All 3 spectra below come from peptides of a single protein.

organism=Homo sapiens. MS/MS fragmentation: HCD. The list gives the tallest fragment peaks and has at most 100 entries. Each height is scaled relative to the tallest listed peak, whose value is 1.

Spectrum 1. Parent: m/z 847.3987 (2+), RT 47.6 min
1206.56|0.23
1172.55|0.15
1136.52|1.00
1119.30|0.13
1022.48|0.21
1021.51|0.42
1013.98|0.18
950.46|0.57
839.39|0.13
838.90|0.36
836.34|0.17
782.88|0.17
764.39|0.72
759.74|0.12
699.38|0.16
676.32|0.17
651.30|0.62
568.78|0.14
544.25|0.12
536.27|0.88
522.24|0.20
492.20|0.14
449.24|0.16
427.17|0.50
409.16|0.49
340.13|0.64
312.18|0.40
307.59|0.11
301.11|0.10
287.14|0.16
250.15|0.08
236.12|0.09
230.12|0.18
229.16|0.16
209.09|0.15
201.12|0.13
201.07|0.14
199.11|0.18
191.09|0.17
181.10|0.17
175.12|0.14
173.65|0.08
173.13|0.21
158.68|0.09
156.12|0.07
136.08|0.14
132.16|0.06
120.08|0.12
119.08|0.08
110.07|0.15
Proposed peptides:
#1 EPMSLDAWLDSHHR | confident
What each peak is:
110.07: H immonium
173.13: int. SL-CO
175.12: y1
199.11: a2
201.12: int. SL
209.09: b2-H2O
312.18: y2
340.13: b3-H2O
427.17: b4-H2O
449.24: y3
536.27: y4
651.30: y5
764.39: y6
782.88: y13²⁺
950.46: y7
1021.51: y8

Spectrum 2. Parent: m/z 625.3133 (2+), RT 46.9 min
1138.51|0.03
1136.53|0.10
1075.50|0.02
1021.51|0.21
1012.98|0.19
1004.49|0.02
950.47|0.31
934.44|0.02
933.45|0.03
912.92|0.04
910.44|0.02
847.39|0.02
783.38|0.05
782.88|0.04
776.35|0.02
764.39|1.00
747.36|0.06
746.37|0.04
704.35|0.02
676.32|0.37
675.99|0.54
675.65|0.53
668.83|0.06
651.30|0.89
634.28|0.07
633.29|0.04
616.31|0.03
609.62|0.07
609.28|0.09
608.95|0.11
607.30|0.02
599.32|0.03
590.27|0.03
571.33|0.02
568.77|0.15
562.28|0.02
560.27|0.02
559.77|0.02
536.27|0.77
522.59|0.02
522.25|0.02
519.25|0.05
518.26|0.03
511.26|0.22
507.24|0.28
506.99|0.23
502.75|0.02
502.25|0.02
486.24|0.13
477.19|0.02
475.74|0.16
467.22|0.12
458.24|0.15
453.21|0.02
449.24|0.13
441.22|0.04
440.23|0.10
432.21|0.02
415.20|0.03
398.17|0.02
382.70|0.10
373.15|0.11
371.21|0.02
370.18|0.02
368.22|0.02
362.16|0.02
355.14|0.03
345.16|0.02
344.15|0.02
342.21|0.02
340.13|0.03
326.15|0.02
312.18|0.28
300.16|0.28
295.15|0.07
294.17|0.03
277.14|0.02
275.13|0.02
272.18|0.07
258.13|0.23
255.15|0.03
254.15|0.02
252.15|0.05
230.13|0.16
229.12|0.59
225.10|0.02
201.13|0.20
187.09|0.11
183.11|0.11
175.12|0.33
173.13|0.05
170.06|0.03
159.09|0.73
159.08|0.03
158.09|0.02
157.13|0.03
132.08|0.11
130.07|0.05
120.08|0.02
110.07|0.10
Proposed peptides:
#1 LDAWLDSHHR | confident
What each peak is:
110.07: H immonium
158.09: y1-NH3
159.09: W immonium
175.12: y1
201.13: a2
225.10: int. SH
229.12: b2
230.13: int. AW-CO
258.13: int. AW
275.13: int. HH
294.17: y2-H2O
295.15: y2-NH3
300.16: b3
312.18: y2
326.15: y5²⁺
340.13: int. DSH
344.15: int. SHH-H2O
362.16: int. SHH
371.21: int. AWL
373.15: int. DAW
382.70: y6²⁺
415.20: int. WLD
432.21: y3-NH3
449.24: y3
453.21: int. LDSH
458.24: a4
467.22: y7-NH3²⁺
475.74: y7²⁺
477.19: int. DSHH
486.24: b4
502.25: y8-H2O²⁺
502.75: y8-NH3²⁺
511.26: y8²⁺
518.26: y4-H2O
519.25: y4-NH3
536.27: y4
559.77: y9-H2O²⁺
560.27: y9-H2O²⁺ M+1
568.77: y9²⁺
571.33: a5
599.32: b5
616.31: precursor-H2O²⁺
633.29: y5-H2O
634.28: y5-NH3
651.30: y5
746.37: y6-H2O
747.36: y6-NH3
764.39: y6
783.38: b7-H2O
933.45: y7-NH3
950.47: y7
1021.51: y8
1075.50: b9
1136.53: y9

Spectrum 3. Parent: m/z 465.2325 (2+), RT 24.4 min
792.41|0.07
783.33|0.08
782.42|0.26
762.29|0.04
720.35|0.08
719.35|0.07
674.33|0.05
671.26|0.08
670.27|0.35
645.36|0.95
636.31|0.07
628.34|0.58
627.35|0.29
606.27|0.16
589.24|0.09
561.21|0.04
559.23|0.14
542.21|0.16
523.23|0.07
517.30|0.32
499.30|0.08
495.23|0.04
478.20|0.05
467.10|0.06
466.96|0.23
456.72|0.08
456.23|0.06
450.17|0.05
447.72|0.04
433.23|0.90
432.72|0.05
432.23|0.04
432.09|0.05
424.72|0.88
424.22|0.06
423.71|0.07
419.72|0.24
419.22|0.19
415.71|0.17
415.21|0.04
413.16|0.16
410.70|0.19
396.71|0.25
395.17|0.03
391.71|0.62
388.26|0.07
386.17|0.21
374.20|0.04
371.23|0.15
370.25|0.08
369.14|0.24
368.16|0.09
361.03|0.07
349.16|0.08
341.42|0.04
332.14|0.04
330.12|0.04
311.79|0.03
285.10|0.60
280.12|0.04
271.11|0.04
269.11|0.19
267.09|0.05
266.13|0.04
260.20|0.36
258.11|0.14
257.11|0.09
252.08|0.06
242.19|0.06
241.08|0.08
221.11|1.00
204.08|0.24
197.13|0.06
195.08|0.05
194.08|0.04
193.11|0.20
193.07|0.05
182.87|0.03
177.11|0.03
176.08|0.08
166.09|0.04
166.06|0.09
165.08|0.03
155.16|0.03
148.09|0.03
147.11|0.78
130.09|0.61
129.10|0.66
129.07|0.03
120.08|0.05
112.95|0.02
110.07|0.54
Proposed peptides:
#1 M(+15.99)HQEQLK | confident
What each peak is:
110.07: H immonium
129.10: y1-H2O
130.09: y1-NH3
147.11: y1
221.11: b2-CH4SO
242.19: y2-H2O
257.11: a2
258.11: int. QE
260.20: y2
266.13: int. HQ
267.09: b2-H2O
285.10: b2
349.16: b3-CH4SO
368.16: int. QEQ-H2O
370.25: y3-H2O
371.23: y3-NH3
386.17: int. QEQ
388.26: y3
391.71: y6²⁺
395.17: int. HQE
413.16: b3
433.23: precursor-CH4SO²⁺
456.23: precursor-H2O²⁺
456.72: precursor-NH3²⁺
478.20: b4-CH4SO
499.30: y4-H2O
517.30: y4
542.21: b4
606.27: b5-CH4SO
627.35: y5-H2O
628.34: y5-NH3
645.36: y5
670.27: b5
719.35: b6-CH4SO
782.42: y6

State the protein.
3-hydroxyanthranilate 3,4-dioxygenase (HAAO, P46952).

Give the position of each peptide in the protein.
MHQEQLK (27-33), EPMSLDAWLDSHHR (179-192), LDAWLDSHHR (183-192).

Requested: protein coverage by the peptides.
Of the 286 residues in the protein, the peptides cover 21, or 7%.